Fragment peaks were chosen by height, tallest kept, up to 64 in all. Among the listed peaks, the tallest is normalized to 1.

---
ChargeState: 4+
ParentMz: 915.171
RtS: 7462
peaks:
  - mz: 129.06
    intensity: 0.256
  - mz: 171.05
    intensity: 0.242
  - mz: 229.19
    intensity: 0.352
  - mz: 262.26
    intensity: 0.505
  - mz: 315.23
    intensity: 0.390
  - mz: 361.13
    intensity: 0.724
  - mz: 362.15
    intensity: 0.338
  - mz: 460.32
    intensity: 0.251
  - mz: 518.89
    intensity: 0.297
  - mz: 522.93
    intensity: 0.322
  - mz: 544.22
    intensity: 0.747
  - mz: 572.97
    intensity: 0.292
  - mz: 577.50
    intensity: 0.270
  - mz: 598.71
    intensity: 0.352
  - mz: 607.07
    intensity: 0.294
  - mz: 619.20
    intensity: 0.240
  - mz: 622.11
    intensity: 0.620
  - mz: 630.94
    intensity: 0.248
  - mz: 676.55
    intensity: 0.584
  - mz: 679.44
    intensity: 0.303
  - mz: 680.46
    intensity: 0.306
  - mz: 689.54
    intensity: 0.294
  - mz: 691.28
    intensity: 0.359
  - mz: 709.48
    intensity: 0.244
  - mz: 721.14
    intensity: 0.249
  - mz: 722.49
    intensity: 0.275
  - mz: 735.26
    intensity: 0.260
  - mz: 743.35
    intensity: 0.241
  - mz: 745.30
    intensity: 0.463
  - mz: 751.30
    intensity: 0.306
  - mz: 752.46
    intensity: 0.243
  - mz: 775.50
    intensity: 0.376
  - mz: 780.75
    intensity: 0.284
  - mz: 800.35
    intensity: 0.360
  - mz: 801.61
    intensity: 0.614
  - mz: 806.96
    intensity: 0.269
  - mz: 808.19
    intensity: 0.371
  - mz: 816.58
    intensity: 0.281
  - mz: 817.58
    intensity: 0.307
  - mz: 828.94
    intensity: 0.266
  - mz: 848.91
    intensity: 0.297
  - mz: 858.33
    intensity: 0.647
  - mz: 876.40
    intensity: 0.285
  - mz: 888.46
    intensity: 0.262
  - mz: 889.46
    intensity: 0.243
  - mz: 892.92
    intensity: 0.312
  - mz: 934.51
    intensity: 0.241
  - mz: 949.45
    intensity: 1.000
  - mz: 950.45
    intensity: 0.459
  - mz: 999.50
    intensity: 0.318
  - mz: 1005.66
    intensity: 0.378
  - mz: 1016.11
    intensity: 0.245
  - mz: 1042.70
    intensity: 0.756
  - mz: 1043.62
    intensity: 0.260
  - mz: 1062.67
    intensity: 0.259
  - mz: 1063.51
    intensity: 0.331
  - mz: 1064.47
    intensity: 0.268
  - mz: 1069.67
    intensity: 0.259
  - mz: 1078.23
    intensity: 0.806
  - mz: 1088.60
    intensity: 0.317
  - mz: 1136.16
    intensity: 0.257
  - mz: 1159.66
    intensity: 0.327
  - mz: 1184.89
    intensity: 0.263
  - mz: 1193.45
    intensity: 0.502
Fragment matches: {"y5": 544.22, "y8": 858.33, "y12²⁺": 679.44, "y21²⁺": 1184.89, "b7": 721.14, "b7²⁺": 361.13, "b9": 949.45, "b22-H3PO4²⁺": 1159.66, "b10 or y18²⁺": 1062.67, "b9 isotope": 950.45}
Likeliest peptide: KM[Oxidation]TEAGSLDLIDDAGENS[Phospho]DLEDRIDNSLPGSQR, 90%
Modified residues: oxidation on M2 and phosphorylation on S18; Formula: C144H238N43O64PS; Theoretical neutral mass: 3656.6149 Da; Share of listed intensity explained: 21%; Order not fixed by the main ion series: K1-S7, L8-D9, L10-D12, D13-E21, D22-D25, N26-L28, P29-R33

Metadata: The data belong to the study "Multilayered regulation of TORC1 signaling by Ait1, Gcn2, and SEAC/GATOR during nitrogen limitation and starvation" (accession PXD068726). The origin of the sample is Saccharomyces cerevisiae. Enzymatic digestion was performed using trypsin. Data were collected on Orbitrap Fusion Lumos. Fragment m/z values are accurate only to about 0.5.